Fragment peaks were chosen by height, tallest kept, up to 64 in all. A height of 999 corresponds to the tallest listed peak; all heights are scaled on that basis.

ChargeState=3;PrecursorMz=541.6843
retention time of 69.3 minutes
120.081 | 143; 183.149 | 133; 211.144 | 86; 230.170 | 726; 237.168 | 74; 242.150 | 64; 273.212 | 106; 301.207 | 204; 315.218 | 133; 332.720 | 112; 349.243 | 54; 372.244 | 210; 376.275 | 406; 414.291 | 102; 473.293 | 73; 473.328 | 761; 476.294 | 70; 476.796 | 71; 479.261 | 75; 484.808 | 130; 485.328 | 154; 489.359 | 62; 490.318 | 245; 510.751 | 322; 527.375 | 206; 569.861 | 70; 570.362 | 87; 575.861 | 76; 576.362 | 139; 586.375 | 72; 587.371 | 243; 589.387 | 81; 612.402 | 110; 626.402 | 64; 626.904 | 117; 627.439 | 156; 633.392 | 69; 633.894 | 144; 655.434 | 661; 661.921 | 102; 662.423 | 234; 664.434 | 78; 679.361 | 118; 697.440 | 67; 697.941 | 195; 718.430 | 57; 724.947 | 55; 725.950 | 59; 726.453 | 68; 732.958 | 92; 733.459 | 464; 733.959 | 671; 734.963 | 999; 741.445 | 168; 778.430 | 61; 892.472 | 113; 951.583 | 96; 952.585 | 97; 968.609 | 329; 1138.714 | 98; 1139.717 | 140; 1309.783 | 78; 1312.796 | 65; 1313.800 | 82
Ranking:
* (tmt)-GVPLRLEVGPK(tmt) (probable)
Molecular formula: C69[13C]8H133N17[15N]2O18
Theoretical neutral mass: 1622.0285 Da
Error: +1.6 ppm
Intensity explained: 18%
Precursor neutral mass: 1622.031 Da
Order not fixed by the main ion series: G1-G9
Peak identities: {"230.17": "whole tag", "237.17": "y2++", "376.28": "y1", "473.33": "y2", "575.86": "b9++"}

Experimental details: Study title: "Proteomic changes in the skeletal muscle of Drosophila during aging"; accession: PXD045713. The sample under study is from Drosophila melanogaster. Sample conditions: run type: fraction series; strain: w1118; material: thorax (skeletal muscle), male; mixed conditions: age 1 week and 8 weeks; fraction: 7. Protease: trypsin. Setup: Orbitrap Fusion, HCD.